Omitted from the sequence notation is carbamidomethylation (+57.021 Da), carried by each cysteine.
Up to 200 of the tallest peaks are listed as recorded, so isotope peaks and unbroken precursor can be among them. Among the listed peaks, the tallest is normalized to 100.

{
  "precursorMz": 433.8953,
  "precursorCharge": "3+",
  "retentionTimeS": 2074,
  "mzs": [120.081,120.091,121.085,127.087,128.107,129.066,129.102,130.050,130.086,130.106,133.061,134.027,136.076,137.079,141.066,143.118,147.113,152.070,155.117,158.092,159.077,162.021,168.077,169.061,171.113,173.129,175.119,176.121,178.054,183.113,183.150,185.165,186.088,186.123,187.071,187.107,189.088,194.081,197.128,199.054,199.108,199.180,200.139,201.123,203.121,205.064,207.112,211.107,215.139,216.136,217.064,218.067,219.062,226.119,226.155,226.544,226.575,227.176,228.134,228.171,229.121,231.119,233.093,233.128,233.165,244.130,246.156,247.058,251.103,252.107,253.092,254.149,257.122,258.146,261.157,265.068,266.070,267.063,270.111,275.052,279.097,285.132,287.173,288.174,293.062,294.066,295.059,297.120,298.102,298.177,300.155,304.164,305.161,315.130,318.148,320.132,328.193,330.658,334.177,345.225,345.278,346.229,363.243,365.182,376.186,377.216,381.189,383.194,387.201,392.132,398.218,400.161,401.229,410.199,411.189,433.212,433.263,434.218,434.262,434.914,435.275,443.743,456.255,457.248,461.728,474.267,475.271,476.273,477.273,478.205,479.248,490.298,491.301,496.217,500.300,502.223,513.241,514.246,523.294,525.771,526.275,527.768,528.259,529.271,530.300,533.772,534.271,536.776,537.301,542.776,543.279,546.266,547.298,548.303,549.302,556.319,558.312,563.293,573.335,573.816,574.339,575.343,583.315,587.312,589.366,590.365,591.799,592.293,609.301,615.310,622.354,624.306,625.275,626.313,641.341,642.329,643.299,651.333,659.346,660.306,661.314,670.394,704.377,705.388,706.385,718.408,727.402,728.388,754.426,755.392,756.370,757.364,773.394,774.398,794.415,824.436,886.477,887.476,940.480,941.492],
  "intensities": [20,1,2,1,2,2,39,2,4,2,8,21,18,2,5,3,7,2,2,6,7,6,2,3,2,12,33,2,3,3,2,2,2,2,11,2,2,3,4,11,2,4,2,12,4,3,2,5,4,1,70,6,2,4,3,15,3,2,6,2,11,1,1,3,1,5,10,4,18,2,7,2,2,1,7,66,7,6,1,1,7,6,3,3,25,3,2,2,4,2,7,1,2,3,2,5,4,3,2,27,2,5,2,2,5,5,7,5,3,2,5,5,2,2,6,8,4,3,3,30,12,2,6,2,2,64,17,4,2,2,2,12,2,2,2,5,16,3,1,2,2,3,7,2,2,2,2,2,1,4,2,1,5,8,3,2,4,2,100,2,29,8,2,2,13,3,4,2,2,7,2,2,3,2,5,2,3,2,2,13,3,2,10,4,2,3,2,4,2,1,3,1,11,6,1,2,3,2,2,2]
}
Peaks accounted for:
y1: 133.061
y2: 261.157
y3: 376.186
y4: 513.241
y4(2+): 257.122
y5: 660.306
y5(2+): 330.658
y6: 773.394
y6(2+): 387.201
y7: 886.477
y7(2+): 443.743
y9(2+): 536.776
b2: 228.134
y2-NH3: 244.130
y4-NH3: 496.217
y6-NH3: 756.370
y9-H2O(2+): 527.768
y9-NH3(2+): 528.259
y10-H2O(2+): 591.799
y10-NH3(2+): 592.293
b2-NH3: 211.107
b6-H2O: 622.354
a2: 200.139
immonium F: 120.081
immonium F M+1: 121.085
y4 M+1: 514.246
y5 M+1: 661.314
y6 M+1: 774.398
y7 M+1: 887.476
Candidate sequences:
- VQGEILFHDKN (prob. 0.90)
Formula: C58H90N16O18; Theoretical neutral mass: 1298.6619 Da; Intensity explained: 12%; Bonds covered: 8 of 10; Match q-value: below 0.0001; Protein: Phosphate ABC transporter ATP-binding protein, PhoT family (Ferpe_1797, H9UEA7); Protein positions: 63-73; Protein's organism: Fervidobacterium pennivorans; Measured neutral mass: 1298.664 Da; Peptide ends: one end was not made by the enzyme

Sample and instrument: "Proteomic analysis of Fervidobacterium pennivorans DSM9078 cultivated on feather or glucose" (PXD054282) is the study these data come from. The sample was obtained from Fervidobacterium pennivorans DSM 9078. Recorded for this sample: strain: DSM 9078; genome: CP003260. Proteolysis: trypsin. Spectrometer: Orbitrap Exploris 480.